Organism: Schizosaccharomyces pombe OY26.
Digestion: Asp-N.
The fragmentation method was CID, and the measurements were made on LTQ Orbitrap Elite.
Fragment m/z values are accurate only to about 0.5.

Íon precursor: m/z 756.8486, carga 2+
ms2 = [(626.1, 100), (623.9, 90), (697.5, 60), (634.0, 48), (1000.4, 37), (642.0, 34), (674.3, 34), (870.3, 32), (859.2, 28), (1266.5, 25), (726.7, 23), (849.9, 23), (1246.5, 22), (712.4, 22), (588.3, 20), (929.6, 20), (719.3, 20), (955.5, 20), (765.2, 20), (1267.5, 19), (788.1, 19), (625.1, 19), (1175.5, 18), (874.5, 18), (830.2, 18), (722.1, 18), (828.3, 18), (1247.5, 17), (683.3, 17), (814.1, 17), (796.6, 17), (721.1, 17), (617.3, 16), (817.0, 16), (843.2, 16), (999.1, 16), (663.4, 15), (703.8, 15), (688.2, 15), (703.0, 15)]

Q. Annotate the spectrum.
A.
1266.5: y11+
634.0: y11++
1175.5: b10+
1246.5: b11+
623.9: b11++
697.5: b12++
1247.5: b11+ iso1
1267.5: y11+ iso1

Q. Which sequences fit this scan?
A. M[Oxidation]VPSKPMC[Carbamidomethyl]VEAFT 98%

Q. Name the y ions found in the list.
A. y11.

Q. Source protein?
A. Elongation factor 1-alpha-A (tef101, P0CT53), residues 402 to 414; number of other genes with the same peptide: 1.

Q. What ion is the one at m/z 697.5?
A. At m/z 697.5: b12++, corresponding to the first 12 residues (MVPSKPMCVEAF), charge 2+.

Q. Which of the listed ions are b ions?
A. b10, b11 and b12.